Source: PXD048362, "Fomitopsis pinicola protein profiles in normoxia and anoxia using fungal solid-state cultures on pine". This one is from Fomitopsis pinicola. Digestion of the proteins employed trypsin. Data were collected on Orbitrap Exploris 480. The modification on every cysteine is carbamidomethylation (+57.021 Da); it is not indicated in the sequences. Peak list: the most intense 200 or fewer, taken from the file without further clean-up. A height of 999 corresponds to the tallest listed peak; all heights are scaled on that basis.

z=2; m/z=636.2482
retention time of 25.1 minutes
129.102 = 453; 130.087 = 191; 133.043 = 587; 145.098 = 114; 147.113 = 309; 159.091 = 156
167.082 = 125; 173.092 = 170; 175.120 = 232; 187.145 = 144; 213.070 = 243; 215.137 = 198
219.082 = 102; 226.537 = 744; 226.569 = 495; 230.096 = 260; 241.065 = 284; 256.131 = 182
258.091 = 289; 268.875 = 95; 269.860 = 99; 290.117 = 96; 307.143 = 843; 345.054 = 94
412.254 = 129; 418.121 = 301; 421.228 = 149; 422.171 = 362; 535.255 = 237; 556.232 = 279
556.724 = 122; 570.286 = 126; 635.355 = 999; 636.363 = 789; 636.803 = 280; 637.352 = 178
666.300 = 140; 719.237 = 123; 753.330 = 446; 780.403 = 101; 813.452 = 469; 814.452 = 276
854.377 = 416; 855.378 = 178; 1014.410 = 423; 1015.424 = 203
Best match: CPCTSMIDCK 0.99
Modified residues: only the fixed ones; Elemental formula: C48H82N14O18S4; Monoisotopic mass: 1270.4814 Da; Bond coverage: 9 of 9; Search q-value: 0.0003; Protein match: Alpha-galactosidase (FOMPIDRAFT_97082, S8FSG9)
Assignments: 307.143 -> y2, 133.043 -> a1, 129.102 -> y1-H2O, 753.330 -> y6, 1014.410 -> y8, 854.377 -> y7, 422.171 -> y3, 147.113 -> y1, 418.121 -> b3, 258.091 -> b2, 556.232 -> y9 2+, 230.096 -> a2, 535.255 -> y4, 130.087 -> y1-NH3, 855.378 -> y7 isotope, 666.300 -> y5, 719.237 -> b6-H2O, 219.082 -> internal-SM, 290.117 -> y2-NH3